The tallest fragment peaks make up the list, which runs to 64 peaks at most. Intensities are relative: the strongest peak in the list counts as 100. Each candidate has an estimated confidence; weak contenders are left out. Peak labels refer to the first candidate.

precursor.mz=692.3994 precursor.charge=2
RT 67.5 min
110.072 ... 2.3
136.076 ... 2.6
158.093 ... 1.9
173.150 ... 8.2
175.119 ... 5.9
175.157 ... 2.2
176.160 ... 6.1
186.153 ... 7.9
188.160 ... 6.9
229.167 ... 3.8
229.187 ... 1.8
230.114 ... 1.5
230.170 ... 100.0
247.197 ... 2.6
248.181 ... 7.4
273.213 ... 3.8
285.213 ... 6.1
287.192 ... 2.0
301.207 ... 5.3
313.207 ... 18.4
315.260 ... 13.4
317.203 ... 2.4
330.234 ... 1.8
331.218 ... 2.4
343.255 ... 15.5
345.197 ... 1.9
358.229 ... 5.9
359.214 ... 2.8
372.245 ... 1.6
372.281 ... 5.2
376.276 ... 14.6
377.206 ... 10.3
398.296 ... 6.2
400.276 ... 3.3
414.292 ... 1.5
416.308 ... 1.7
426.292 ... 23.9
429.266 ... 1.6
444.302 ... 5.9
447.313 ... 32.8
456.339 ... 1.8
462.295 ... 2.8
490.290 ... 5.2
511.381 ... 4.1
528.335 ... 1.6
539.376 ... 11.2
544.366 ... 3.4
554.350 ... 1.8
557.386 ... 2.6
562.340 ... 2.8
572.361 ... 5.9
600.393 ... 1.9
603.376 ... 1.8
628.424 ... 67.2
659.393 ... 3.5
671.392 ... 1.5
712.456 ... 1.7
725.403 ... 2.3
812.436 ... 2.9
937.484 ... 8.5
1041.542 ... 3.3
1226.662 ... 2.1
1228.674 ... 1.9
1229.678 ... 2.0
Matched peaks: 376.276 [y1 +K[TMT6plex]], 447.313 [y2 +A], 562.340 [y3 +D], 725.403 [y4 +Y], 812.436 [y5 +S], 1041.542 [y7 +TQ], 343.255 [b1 +[TMT6plex]-L], 444.302 [b2 +T], 572.361 [b3 +Q], 659.393 [b4 +S], 937.484 [b6 +YD], 426.292 [b2-H2O], 554.350 [b3-H2O], 315.260 [a1], 416.308 [a2], 544.366 [a3], 136.076 [imm Y], 230.170 [whole tag]
Candidate: [TMT6plex]-LTQSYDAK[TMT6plex] (confidence 99%)
PTMs: a TMT 6/10/11-plex tag on the N-terminus and a TMT 6/10/11-plex tag on K8
Mass error: +2.3 ppm
Bonds covered: 7 of 7
From protein: Protein transport protein SEC23 (SEC23A, R1D8V5)
Location: 424-431
Organism: Emiliania huxleyi
Order not shown by the fragments: none

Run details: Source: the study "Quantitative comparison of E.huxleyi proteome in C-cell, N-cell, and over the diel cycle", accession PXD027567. Species of origin: Emiliania huxleyi. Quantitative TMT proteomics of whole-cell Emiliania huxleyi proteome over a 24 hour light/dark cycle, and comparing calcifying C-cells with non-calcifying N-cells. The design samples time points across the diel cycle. For digestion, trypsin was used. The spectra come from Q Exactive HF, and fragmentation was by HCD.